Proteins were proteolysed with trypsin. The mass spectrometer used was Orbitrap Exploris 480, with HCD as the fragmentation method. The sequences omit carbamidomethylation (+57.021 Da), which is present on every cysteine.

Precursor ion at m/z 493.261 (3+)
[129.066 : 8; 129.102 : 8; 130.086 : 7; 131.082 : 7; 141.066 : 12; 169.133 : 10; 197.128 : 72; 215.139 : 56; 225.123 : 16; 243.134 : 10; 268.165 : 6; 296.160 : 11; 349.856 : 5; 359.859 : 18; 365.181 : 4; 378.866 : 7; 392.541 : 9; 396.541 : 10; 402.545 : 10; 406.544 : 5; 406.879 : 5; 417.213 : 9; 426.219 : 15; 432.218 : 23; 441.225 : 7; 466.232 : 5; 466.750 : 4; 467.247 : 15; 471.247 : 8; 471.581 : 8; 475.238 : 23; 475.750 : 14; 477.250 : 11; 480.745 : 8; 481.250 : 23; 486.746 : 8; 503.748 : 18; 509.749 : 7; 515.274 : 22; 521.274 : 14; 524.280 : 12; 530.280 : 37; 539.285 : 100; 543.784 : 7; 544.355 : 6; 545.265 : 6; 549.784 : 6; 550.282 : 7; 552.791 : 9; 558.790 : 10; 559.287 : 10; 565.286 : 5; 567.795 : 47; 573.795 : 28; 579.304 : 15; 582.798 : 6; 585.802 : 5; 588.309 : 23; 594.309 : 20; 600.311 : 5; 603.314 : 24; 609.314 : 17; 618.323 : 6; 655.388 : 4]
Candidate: ELASPVSPELRQK plus an aluminium ion in place of three protons (+23.958 Da), site not determined
Certainty: 0.40
Observed mass: 1476.761 Da
What each peak is: 129.102 is y1-H2O, 130.086 is y1-NH3, 215.139 is a2, 225.123 is b2-H2O, 243.134 is b2, 296.160 is b3-H2O, 432.218 is y7-H2O²⁺, 441.225 is y7²⁺, 530.280 is y9-H2O²⁺, 539.285 is y9²⁺, 544.355 is y4, 573.795 is y10-H2O²⁺, 582.798 is y10²⁺, 609.314 is y11-H2O²⁺, 618.323 is y11²⁺